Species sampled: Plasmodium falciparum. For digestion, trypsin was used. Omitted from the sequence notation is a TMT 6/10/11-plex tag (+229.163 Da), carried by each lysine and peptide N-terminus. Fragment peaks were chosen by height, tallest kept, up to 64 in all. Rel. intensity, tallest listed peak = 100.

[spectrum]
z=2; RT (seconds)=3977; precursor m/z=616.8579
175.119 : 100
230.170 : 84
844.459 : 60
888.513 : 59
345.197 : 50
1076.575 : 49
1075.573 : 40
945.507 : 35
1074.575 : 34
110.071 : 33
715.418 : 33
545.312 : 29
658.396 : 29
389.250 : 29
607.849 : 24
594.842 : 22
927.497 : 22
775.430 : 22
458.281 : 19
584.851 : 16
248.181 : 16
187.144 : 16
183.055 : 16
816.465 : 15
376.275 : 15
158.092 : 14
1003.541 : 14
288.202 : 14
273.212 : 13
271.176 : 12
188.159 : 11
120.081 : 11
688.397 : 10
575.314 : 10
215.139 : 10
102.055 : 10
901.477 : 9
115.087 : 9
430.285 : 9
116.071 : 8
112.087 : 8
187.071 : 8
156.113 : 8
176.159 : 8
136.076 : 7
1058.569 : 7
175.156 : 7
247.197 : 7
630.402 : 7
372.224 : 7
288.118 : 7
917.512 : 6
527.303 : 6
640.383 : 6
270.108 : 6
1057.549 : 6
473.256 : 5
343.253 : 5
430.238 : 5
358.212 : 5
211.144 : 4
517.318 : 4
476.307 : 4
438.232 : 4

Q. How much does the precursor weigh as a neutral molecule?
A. Using (m/z − 1.00728) × 2, the mass is 1231.701 Da.

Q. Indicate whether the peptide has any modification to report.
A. No, none.

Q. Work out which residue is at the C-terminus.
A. R, arginine.

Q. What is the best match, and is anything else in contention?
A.
1. DLSLGETIR, 99%

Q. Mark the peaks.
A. 175.119 = y1+ +R; 288.202 = y2+ +I; 389.250 = y3+ +T; 575.314 = y5+ +GE; 688.397 = y6+ +L; 775.430 = y7+ +S; 888.513 = y8+ +L; 345.197 = b1+ +D; 458.281 = b2+ +L; 545.312 = b3+ +S; 658.396 = b4+ +L; 715.418 = b5+ +G; 844.459 = b6+ +E; 945.507 = b7+ +T; 158.092 = y1-NH3+; 271.176 = y2-NH3+; 372.224 = y3-NH3+; 527.303 = b3-H2O+; 640.383 = b4-H2O+; 927.497 = b7-H2O+; 430.285 = a2+; 517.318 = a3+; 630.402 = a4+; 816.465 = a6+; 917.512 = a7+; 607.849 = parent-H2O++; 187.071 = int(GE); 187.144 = int(TI-CO); 215.139 = int(TI); 270.108 = int(GET-H2O); 288.118 = int(GET); 102.055 = imm(E); 112.087 = imm(R-NH3); 230.170 = intact tag